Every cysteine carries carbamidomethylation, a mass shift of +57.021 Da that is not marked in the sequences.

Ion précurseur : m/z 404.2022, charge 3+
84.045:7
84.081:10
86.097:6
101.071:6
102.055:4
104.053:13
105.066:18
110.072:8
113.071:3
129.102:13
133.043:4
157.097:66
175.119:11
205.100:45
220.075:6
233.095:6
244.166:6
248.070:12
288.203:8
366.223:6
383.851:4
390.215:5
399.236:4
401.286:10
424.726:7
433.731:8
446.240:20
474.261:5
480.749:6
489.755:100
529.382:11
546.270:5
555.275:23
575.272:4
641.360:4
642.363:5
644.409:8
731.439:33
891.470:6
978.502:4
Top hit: TMSCSDKILR
Confidence: 0.99
Mods: only the fixed ones
Chemical formula: C48H87N15O17S2
Monoisotopic mass: 1209.5846 Da
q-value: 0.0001
Source protein: Double-stranded RNA-specific adenosine deaminase (ADAR, P55265)
Species: Homo sapiens
Fragment assignments: y1 = 175.12, y2 = 288.20, y3 = 401.29, y4 = 529.38, y5 = 644.41, y6 = 731.44, y6(2+) = 366.22, y7 = 891.47, y7(2+) = 446.24, y8 = 978.50, y8(2+) = 489.76, y9(2+) = 555.28, b2 = 233.10, y8-H2O(2+) = 480.75, y9-H2O(2+) = 546.27, a2 = 205.10, int SC-CO = 220.08, int SC = 248.07, imm. K-NH3 = 84.08, imm. L/I = 86.10, imm. M = 104.05, imm. C(cam) = 133.04

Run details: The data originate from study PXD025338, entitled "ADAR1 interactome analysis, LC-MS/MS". The origin of the sample is Homo sapiens. The sample: strain: HEK-293T; material: cells. Cleaved with trypsin. MS/MS on Q Exactive, fragmentation by HCD.